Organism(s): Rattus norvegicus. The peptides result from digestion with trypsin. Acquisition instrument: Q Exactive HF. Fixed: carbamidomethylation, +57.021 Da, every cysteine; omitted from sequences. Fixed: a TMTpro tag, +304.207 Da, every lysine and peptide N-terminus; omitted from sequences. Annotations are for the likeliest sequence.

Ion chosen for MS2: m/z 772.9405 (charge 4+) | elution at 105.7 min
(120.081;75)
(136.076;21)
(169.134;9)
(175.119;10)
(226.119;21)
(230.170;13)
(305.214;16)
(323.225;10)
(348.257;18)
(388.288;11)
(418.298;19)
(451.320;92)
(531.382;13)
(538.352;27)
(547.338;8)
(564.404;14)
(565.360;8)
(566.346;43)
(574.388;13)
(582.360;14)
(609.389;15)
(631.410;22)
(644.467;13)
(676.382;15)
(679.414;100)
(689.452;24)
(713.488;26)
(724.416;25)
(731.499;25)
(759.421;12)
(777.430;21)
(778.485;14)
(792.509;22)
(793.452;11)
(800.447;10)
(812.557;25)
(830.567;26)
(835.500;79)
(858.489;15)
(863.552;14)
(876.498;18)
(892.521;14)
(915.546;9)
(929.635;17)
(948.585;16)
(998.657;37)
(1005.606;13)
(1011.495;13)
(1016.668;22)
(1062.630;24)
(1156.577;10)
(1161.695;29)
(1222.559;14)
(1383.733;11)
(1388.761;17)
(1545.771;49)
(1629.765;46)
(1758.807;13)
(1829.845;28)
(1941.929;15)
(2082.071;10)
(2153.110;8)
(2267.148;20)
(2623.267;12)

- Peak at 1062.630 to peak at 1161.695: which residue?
  The spacing of 99.065 matches valine (V), whose residue mass is 99.068.

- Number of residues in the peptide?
  Residues: 24.

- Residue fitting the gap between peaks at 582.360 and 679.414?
  The separation is 97.054, consistent with proline (P) at residue mass 97.053.

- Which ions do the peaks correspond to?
  451.320	y1 +K
582.360	y2 +M
679.414	y3 +P
574.388	b3 +GLV
631.410	b4 +G
778.485	b5 +F
835.500	b6 +G
948.585	b7 +I
1005.606	b8 +G
1062.630	b9 +G
1161.695	b10 +V
120.081	imm F
136.076	imm Y
305.214	whole tag

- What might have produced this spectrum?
  GLVGFGIGGVPQSVTLYAEFLPMK
Probability correct: 0.99
Not ruled out: none in contention

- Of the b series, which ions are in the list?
  b3, b4, b5, b6, b7, b8, b9 and b10.

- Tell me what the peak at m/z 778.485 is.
  Peak m/z 778.485 -> b5: the first 5 residues (GLVGF), charge 1+.